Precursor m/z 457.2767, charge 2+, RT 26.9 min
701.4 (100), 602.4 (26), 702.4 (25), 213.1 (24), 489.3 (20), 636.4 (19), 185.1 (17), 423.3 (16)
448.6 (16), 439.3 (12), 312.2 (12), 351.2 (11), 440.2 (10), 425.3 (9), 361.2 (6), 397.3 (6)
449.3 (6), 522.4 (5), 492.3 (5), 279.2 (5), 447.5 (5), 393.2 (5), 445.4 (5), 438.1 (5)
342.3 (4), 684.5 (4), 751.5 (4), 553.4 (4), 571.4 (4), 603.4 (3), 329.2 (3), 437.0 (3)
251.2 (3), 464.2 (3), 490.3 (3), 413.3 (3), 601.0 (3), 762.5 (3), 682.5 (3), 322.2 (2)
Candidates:
#1 IVVLQEGR - very high, 99%
Modifications: none | Theoretical neutral mass: 912.5393 Da | Precursor error: -0.5 ppm | Matched intensity: 67% | Bond coverage: 5 of 7 | Measured neutral mass: 912.539 Da | Residues the ladder does not order: I1-V2, G7-R8
Identified fragments:
701.4	y6
602.4	y5
702.4	y6 13C
213.1	b2
489.3	y4
185.1	a2
448.6	precursor-H2O++
312.2	b3
351.2	y6++
425.3	b4
361.2	y3
397.3	a4
553.4	b5
603.4	y5 13C
490.3	y4 13C
682.5	b6

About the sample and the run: The sample: run type: fraction series; organism: Methanosaeta and Candidatus Velamenicoccus archaeovorus (enrichment culture); material: cells; medium: methanogenic medium with limonene as carbon source; fraction: gel slice 01. Proteolysis: trypsin. Spectra from LTQ Orbitrap Velos, fragmentation method CID. Fragments were measured at unit resolution, so match them within 0.5 m/z.